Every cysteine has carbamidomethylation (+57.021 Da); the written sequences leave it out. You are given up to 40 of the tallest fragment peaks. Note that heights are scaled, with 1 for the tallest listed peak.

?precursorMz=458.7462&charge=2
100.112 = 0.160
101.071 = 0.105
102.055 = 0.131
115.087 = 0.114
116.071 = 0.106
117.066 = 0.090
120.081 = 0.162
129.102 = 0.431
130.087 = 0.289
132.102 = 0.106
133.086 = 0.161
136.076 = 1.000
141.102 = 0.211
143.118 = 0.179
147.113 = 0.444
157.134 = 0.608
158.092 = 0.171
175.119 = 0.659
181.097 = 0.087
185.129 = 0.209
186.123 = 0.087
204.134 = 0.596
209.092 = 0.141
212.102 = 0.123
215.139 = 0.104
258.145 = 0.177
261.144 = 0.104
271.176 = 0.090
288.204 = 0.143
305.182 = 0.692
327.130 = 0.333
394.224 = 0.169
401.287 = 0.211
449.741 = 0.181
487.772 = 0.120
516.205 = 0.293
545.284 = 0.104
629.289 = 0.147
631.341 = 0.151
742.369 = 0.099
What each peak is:
175.12  y1
288.20  y2
401.29  y3
631.34  y5
394.22  y6++
516.21  b4
629.29  b5
742.37  b6
158.09  y1-NH3
271.18  y2-NH3
102.06  a1
449.74  p-H2O++
Peptide: ERDDILR, probability 0.98
Formula: C37H65N13O14
Matched intensity: 26%
Backbone bonds with an ion: 5 of 6
Protein: Vinculin (VCL, P18206)
Position in protein: 427-433
Species: Homo sapiens
Observed mass: 915.478 Da

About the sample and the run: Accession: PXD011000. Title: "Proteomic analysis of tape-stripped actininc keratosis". Sample species: Homo sapiens. Sample conditions: material: skin stratum corneum (tape strip); clinical group: normal skin. Proteins were cut into peptides with trypsin. Acquired on Q Exactive with HCD.